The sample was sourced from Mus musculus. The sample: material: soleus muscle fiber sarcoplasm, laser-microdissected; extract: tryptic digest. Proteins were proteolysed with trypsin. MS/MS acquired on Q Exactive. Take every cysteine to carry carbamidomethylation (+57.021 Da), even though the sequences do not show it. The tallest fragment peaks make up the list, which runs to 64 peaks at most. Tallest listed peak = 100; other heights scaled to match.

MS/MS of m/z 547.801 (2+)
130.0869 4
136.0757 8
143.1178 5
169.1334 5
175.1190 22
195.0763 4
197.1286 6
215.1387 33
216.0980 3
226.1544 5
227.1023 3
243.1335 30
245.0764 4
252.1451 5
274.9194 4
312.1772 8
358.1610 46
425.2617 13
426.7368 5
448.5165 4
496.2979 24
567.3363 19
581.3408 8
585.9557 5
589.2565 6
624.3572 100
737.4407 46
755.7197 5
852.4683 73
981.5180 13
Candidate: LEDLGAALHR
Probability: 99%
Other possibilities: none found
Bond coverage: 9 of 9
Protein: Inactive ADP-ribosyltransferase ARH2 (Adprhl1, Q8BGK2)
Location: 338-347
Taxon: Mus musculus
Observed mass: 1093.587 Da
Residues whose order the peaks leave open: none
Ion assignments:
y1: 175.12
a2: 215.14
b2: 243.13
int. ED: 245.08
y2: 312.18
b3: 358.16
y3: 425.26
y8 2+: 426.74
y4: 496.30
y5: 567.34
y6: 624.36
y7: 737.44
y8: 852.47
y9: 981.52